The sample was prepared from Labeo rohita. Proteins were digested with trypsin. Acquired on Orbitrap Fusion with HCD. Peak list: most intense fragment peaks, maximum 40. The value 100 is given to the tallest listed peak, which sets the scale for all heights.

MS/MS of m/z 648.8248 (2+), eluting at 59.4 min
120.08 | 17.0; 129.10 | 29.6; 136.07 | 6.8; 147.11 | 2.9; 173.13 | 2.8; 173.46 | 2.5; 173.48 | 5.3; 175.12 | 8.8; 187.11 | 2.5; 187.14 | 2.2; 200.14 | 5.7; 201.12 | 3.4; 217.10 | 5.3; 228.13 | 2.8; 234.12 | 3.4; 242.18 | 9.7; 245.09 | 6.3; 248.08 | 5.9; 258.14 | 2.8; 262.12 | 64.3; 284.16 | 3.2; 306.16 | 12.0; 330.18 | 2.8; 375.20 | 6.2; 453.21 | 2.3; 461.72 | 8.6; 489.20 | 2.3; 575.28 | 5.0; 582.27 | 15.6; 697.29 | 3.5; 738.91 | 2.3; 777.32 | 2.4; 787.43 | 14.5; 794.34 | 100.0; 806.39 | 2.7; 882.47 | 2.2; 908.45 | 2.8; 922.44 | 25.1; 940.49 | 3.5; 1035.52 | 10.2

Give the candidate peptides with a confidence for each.
FNIKPDFEMR
Posterior probability: 99%
Runners-up: none

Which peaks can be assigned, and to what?
120.08	immonium F
175.12	y1
200.14	int NI-CO
228.13	int NI
234.12	a2
242.18	int IK
245.09	b2-NH3
262.12	b2
306.16	y2
375.20	b3
453.21	y7-NH3++
461.72	y7++
489.20	int PDFE
575.28	y9++
582.27	y4
697.29	y5
777.32	y6-NH3
794.34	y6
922.44	y7
1035.52	y8

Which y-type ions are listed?
y1, y2, y4, y5, y6, y7, y8 and y9.

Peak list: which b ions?
b2 and b3.